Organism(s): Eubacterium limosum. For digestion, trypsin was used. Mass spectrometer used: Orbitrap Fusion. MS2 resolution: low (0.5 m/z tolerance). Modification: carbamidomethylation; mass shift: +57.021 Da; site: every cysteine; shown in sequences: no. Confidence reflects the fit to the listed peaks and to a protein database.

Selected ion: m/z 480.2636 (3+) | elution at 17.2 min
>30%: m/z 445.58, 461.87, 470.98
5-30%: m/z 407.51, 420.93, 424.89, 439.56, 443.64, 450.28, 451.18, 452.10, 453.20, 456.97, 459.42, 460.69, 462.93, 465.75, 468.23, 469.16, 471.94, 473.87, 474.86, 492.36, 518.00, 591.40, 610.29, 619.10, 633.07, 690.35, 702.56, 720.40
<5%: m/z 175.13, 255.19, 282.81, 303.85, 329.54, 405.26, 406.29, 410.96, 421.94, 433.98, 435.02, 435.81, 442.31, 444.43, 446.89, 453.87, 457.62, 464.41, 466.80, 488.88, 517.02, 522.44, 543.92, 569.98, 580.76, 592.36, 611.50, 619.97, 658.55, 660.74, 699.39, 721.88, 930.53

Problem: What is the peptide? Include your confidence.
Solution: RRPVPIEGETER, 99%

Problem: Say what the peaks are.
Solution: y1 175.13, y3 405.26, b7^2 424.89, y8^2 465.75, b4-17 492.36, b9^2 518.00, y5 591.40, b11^2 or y11-18^2 633.07, y6 720.40, y8 930.53

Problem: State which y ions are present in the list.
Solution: y1, y3, y5, y6 and y8.

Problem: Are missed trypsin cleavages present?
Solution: Yes, 1; the enzyme did not cut after R1.

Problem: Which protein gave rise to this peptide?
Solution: NAD(P)-binding protein (PTZ04_05920, A0ABT5UP82), residues 413 to 424 (not unique: other genes encoding it, 1).